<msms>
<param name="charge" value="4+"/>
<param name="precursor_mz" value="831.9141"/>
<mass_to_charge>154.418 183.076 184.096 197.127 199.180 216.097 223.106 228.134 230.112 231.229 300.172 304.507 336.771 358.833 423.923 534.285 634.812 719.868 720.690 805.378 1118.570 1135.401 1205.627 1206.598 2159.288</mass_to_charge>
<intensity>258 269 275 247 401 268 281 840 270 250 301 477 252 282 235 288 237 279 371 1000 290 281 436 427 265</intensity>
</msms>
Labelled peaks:
228.134 → b2
805.378 → y14++
Hits:
#1 LNINSSPDEHEPLLRREQQAGHDEGVLDR - low
Measured neutral mass: 3323.627 Da

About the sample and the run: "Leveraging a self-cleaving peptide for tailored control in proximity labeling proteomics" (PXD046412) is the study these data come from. The biological material was derived from Homo sapiens. Conditions of this sample: material: cells; extract: streptavidin pull-down of biotinylated proteins. Enzyme used for proteolysis: trypsin. Spectrometer: Q Exactive HF. The software merged each recognised isotope cluster into one peak at charge 1.